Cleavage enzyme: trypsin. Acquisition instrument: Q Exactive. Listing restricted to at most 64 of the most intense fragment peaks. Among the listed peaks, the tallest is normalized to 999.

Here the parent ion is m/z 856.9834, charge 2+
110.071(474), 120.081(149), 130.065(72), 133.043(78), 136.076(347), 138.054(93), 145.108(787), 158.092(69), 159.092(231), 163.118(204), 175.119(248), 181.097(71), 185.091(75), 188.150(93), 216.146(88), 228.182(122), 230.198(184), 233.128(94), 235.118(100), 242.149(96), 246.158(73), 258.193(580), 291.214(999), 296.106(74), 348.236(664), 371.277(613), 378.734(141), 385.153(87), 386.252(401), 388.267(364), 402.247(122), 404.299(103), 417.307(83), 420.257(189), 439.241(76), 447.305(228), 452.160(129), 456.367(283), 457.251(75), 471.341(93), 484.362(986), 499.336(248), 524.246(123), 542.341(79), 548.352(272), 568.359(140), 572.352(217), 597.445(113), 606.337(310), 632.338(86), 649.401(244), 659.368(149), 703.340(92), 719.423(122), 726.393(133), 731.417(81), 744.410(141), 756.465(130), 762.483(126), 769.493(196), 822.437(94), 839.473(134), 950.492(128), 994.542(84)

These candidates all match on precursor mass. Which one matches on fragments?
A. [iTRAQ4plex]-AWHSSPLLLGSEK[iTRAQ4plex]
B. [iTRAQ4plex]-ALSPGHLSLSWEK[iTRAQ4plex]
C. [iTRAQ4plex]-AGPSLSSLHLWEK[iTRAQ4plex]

C

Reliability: 95%
Explained peaks: [(110.071, "imm H"), (145.108, "cleaved tag"), (159.092, "imm W"), (188.150, "a1"), (216.146, "b1"), (291.214, "y1"), (402.247, "y2-H2O"), (420.257, "y2"), (439.241, "b4-H2O"), (457.251, "b4"), (606.337, "y3"), (719.423, "y4"), (726.393, "b7-H2O"), (839.473, "b8-H2O"), (994.542, "b9")]
Further peaks fit a co-eluting peptide: [iTRAQ4plex]-LQLC[Carbamidomethyl]YQLTTVGK[iTRAQ4plex] (2+, m/z 856.49): y2 348.236, b2 386.252, y3 447.305, b3 499.336, y4 548.352, y5 649.401, b4 659.368, y6 762.483, b6 950.492